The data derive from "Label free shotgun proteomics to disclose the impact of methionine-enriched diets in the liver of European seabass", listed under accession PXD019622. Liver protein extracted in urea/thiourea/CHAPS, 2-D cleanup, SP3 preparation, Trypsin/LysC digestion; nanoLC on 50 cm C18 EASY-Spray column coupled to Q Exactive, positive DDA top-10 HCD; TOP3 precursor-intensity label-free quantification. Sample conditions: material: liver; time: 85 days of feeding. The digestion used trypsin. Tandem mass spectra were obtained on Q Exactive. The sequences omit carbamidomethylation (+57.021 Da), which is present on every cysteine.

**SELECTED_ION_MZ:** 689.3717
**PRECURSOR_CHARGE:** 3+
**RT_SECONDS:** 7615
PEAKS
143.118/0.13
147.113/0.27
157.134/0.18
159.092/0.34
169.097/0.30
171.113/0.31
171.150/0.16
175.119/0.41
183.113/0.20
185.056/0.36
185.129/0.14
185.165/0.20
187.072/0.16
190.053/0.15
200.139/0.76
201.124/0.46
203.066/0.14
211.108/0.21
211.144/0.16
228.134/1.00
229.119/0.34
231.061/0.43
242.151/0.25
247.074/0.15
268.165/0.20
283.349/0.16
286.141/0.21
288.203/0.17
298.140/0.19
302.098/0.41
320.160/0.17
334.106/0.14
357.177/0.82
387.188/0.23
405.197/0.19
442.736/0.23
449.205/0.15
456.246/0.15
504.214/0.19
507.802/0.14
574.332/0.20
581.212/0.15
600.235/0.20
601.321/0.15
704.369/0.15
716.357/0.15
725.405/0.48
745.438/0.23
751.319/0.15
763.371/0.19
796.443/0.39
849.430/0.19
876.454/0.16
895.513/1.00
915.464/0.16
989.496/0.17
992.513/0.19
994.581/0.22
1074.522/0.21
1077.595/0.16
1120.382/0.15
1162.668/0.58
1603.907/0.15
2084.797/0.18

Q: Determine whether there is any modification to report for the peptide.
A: The answer is no.

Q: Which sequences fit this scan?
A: NLEVYGLDPAVVATALQHR
Certainty: secure

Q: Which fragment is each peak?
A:
y1: 175.119
y6: 725.405
y7: 796.443
y8: 895.513
y9: 994.581
y11: 1162.668
b2: 228.134
b3: 357.177
b4: 456.246
b2-NH3: 211.108
a2: 200.139
int. PAV: 268.165
int. GLD: 286.141
int. VYG: 320.160
int. EVYG: 449.205

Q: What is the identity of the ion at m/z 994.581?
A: The peak at m/z 994.581 belongs to y9, i.e. the last 9 residues (VVATALQHR), charge 1+.

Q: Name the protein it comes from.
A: Eukaryotic translation initiation factor 2D (A0A8C4F157), residues 523 to 541; the same sequence is also encoded elsewhere (other genes: 2).